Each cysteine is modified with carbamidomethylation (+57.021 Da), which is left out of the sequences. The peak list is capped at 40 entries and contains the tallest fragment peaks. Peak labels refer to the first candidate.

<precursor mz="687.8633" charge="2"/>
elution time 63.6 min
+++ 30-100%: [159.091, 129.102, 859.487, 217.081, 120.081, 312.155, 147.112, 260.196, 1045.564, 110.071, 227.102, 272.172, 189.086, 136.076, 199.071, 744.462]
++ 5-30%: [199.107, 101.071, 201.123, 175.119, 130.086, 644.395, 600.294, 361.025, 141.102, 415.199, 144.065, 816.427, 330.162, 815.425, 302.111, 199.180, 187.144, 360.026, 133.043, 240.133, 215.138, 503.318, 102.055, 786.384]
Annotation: immonium Q = 101.071; y1-H2O+ = 129.102; y1-NH3+ = 130.086; y1+ = 147.112; immonium W = 159.091; int TL-CO = 187.144; a2+ = 189.086; b2-H2O+ = 199.071; int TL = 215.138; b2+ = 217.081; y2+ = 260.196; int WD = 302.111; b3-H2O+ = 312.155; b3+ = 330.162; int LWD = 415.199; y4+ = 503.318; y6+ = 744.462; y7+ = 859.487; y8+ = 1045.564
Proposed peptide: DTLWDIQKDLK (prob. 0.99)
Calculated monoisotopic mass: 1373.7191 Da
Precursor mass error: -5.1 ppm
Matched intensity: 59%
Protein: L-lactate dehydrogenase B chain (LDHB, P07195)
Taxon: Homo sapiens
Observed mass: 1373.712 Da

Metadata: The sample is from Homo sapiens. Sample details: clinical group: rheumatoid arthritis; material: CD4+ T cells; treatment: tocilizumab; time: 4 months; method: LC-MS/MS Q Exactive. Tandem mass spectra were obtained by HCD.